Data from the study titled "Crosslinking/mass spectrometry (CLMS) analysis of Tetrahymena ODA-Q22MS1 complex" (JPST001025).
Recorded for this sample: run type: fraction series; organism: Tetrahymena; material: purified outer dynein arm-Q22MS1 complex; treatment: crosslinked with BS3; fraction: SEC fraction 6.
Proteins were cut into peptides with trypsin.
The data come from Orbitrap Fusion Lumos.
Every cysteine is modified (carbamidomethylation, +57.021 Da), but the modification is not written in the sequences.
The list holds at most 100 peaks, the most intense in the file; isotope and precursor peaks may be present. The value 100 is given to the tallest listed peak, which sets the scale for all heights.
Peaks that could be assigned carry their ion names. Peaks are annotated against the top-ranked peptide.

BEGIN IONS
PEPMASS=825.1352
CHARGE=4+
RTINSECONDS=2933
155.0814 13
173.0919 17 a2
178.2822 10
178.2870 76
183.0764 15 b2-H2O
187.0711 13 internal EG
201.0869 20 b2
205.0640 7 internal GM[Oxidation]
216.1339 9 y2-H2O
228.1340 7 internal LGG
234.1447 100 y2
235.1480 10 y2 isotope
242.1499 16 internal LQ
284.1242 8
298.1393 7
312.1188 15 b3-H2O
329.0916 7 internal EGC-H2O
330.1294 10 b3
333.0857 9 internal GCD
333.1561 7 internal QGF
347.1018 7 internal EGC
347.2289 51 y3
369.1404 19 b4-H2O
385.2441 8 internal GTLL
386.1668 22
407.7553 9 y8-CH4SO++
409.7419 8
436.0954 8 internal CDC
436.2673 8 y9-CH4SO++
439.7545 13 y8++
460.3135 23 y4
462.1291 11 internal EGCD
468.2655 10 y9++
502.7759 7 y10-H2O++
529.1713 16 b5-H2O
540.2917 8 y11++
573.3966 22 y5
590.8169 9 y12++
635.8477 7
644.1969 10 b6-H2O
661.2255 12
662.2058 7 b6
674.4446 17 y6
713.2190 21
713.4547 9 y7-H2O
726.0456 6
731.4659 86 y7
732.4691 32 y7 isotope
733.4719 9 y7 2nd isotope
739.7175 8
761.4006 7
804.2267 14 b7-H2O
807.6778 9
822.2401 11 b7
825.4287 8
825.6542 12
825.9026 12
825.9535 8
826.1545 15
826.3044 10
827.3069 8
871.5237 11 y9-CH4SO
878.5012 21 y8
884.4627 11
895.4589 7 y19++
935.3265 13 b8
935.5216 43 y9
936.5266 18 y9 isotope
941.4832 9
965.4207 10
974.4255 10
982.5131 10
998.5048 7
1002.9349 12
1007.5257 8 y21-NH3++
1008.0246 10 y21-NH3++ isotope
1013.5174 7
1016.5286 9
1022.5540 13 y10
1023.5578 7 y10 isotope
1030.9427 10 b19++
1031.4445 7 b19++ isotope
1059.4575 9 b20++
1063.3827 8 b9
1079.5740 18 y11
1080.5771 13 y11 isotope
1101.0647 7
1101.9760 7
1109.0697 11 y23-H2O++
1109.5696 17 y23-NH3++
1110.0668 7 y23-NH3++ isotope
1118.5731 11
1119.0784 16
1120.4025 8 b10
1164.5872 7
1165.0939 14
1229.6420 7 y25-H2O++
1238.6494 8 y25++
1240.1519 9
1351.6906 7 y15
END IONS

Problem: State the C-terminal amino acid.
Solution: Lysine, i.e. K.

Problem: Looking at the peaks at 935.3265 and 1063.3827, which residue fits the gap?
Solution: A gap of 128.0562 fits glutamine (Q), residue mass 128.0586.

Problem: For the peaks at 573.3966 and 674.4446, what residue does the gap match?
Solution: The interval measures 101.0480 and matches threonine (T), residue mass 101.0477.

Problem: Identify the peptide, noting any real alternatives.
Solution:
  EAEGCDCLQGFQITHSLGGGTGSGM[Oxidation]GTLLISK [99%]

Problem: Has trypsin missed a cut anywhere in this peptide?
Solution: None present.